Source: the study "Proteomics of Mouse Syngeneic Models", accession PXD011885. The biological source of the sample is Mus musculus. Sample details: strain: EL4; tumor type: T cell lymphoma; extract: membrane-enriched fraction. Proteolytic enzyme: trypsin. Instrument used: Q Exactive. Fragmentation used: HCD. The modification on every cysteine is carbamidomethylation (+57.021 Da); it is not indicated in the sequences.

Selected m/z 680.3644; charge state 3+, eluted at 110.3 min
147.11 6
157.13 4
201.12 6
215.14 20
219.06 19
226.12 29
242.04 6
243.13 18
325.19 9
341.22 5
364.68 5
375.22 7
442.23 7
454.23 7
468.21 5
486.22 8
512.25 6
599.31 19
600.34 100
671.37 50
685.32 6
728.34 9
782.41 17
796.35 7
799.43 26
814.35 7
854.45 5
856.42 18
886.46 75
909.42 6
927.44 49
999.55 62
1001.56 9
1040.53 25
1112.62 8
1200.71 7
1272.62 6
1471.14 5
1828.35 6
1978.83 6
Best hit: LEGDALEQAIISQAPQVEK
Estimated confidence: 99%
Modifications: none | Precursor error: +6.4 ppm | Intensity explained: 84% | Bond coverage: 13 of 18 | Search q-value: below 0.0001 | Protein match: Tyrosine-protein kinase ZAP-70 (Zap70, P43404) | Residues: 133-151 | Residues the ladder does not order: L1-E2, G3-A5, P15-Q16, V17-E18
Matched peaks:
- 147.11: y1 +K
- 375.22: y3 +VE
- 600.34: y5 +PQ
- 671.37: y6 +A
- 799.43: y7 +Q
- 886.46: y8 +S
- 999.55: y9 +I
- 1112.62: y10 +I
- 243.13: b2 +LE
- 486.22: b5 +GDA
- 599.31: b6 +L
- 728.34: b7 +E
- 856.42: b8 +Q
- 927.44: b9 +A
- 1040.53: b10 +I
- 782.41: y7-NH3
- 468.21: b5-H2O
- 909.42: b9-H2O
- 215.14: a2
- 201.12: int IS
- 226.12: int PQ
- 325.19: int PQV
- 442.23: int ALEQ
- 454.23: int PQVE